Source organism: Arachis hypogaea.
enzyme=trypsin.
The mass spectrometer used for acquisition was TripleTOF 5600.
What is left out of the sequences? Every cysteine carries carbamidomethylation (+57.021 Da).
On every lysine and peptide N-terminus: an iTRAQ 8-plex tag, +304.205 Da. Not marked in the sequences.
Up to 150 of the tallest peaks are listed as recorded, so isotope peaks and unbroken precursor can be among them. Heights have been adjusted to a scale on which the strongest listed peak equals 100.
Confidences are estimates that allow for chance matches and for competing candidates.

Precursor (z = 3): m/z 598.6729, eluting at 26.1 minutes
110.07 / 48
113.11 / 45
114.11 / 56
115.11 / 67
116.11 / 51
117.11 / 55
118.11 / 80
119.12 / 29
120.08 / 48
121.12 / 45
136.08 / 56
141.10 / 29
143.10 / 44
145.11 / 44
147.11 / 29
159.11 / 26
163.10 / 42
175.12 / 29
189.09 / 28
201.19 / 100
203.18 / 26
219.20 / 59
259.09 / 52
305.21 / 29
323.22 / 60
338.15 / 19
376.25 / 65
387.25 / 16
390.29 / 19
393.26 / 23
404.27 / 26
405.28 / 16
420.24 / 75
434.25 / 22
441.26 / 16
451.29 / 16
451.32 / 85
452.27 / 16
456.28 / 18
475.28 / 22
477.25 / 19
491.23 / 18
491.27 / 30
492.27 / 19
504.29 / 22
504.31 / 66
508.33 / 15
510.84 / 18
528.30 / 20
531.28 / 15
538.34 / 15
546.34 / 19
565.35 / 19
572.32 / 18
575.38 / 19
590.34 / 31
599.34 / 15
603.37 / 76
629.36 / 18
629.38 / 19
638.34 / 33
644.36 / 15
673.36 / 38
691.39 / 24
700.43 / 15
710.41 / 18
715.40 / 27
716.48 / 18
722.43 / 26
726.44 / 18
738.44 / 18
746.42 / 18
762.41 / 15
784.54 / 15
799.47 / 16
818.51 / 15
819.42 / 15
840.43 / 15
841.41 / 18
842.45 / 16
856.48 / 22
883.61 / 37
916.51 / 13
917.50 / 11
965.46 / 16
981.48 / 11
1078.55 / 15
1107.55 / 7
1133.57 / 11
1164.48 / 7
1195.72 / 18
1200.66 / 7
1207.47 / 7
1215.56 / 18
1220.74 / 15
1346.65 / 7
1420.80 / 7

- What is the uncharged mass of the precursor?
  Result 1792.997 Da; calc: (m/z − 1.00728) × 3.

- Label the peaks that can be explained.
  y1 175.12
y6 572.32
y7 673.36
y9 965.46
y10 1078.55
b1 376.25
b2 504.31
b3 603.37
a3 575.38
imm Y 136.08
reporter 113.11
reporter 114.11
reporter 115.11
reporter 116.11
reporter 117.11
reporter 118.11
reporter 119.12

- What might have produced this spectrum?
  1. AQVLIYETPSAAAR [near certain, 98%]

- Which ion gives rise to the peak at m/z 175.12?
  m/z 175.12, ion y1, the last residue (R), charge 1+.